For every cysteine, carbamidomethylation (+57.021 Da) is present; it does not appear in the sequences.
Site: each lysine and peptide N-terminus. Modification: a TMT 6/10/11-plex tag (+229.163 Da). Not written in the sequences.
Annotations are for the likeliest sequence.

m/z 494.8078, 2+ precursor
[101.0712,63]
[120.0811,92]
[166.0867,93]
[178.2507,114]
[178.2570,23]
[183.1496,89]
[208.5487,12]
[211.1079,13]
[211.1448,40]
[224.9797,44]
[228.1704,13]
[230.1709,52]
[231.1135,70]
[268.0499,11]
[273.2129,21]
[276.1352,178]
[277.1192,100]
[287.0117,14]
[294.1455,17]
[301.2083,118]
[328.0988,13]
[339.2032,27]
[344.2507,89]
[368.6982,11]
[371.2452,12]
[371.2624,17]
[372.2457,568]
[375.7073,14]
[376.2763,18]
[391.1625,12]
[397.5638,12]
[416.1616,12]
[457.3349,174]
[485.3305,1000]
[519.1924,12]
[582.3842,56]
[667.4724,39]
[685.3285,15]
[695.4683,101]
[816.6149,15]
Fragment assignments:
- y1, 166.0867
- y2, 294.1455
- b1, 301.2083
- b2, 372.2457
- b3, 485.3305
- b4, 582.3842
- b5, 695.4683
- y2-H2O, 276.1352
- y2-NH3, 277.1192
- a1, 273.2129
- a2, 344.2507
- a3, 457.3349
- a5, 667.4724
- int(IP-CO), 183.1496
- int(IP), 211.1448
- int(PLQ), 339.2032
- imm(Q), 101.0712
- imm(F), 120.0811
- cleaved tag, 230.1709
Rank 1: AAIPLQF 0.99
PTMs: only the fixed ones
Chemical formula: C45[13C]4H78N9[15N]O11
Calculated mass: 987.5956 Da
Cleavages seen: 6 of 6
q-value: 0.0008
Organism: Desulfitobacterium hafniense
Neutral mass: 987.601 Da
Termini: one end was not made by the enzyme
Residues the ladder does not order: none

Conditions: Species of origin: Desulfitobacterium hafniense DCB-2. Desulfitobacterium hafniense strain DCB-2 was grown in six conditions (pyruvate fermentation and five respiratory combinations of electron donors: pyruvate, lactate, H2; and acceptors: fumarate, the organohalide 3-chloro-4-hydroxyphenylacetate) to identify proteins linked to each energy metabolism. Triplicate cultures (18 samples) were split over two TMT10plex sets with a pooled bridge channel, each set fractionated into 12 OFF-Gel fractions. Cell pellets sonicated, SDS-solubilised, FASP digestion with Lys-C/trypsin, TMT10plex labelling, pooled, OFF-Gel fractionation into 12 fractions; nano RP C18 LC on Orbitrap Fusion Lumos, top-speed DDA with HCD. Recorded for this sample: strain: DCB-2; material: cells; extract: OFF-Gel peptide fraction; fraction: 03. Proteolytic enzyme: trypsin. Instrument and fragmentation method: Orbitrap Fusion Lumos, HCD.